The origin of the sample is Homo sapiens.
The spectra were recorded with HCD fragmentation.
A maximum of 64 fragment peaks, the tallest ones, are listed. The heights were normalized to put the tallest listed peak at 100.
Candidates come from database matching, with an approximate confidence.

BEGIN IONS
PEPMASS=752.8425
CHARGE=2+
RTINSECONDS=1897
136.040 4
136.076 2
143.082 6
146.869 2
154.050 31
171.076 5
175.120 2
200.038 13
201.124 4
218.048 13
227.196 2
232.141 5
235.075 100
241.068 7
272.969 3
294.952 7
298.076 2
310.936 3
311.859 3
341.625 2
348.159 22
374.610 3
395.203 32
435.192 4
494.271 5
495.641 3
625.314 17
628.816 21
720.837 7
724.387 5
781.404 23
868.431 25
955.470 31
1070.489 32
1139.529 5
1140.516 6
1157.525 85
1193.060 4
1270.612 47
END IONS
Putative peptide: SM[Oxidation]ISDSSGVMVYGR 99%
PTMs: oxidation on M2
Elemental formula: C61H101N17O23S2
Theoretical neutral mass: 1503.6698 Da
Matched intensity: 77%
Bond coverage: 12 of 13
Neutral mass: 1503.670 Da
Residues whose order the peaks leave open: S1-M2
Peak annotations:
136.076: immonium Y
171.076: b2-CH4SO
175.120: y1
201.124: internal IS
232.141: y2
235.075: b2
348.159: b3
395.203: y3
435.192: b4
494.271: y4
625.314: y5
724.387: y6
781.404: y7
868.431: y8
955.470: y9
1070.489: y10
1139.529: y11-H2O
1140.516: y11-NH3
1157.525: y11
1270.612: y12